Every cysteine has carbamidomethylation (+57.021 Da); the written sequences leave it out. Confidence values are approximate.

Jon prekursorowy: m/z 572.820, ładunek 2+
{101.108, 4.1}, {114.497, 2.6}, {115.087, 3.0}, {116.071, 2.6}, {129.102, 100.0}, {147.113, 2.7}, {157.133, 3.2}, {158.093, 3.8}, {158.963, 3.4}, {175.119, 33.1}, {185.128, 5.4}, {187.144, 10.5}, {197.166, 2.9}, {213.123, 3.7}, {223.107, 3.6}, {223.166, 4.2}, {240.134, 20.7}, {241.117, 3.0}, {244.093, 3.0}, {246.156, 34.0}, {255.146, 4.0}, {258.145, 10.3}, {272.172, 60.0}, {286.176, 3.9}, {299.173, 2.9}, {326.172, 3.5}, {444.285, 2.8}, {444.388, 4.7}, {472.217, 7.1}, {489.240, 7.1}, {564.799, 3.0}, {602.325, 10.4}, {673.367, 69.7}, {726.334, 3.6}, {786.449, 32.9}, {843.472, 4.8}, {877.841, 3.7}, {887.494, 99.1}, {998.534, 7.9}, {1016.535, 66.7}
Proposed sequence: KETIAINEAR
Certainty: firm, 99%
Elemental formula: C48H85N15O17
Monoisotopic mass: 1143.6248 Da
Measured neutral mass: 1143.625 Da
Assigned peaks: a1 101.11 | IA-CO internal 157.13 | y1-NH3 158.09 | y1 175.12 | IA internal 185.13 | b2-H2O 240.13 | b2-NH3 241.12 | NE internal 244.09 | y2 246.16 | b2 258.15 | TIA internal 286.18 | AIN internal 299.17 | y4-NH3 472.22 | y4 489.24 | y5 602.33 | y6 673.37 | y7 786.45 | y8 887.49 | y9-H2O 998.53 | y9 1016.54

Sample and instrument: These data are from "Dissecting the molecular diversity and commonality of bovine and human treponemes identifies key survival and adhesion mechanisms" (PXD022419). Sample conditions: material: cell pellet. Proteins were cut into peptides with trypsin. Measured on Q Exactive.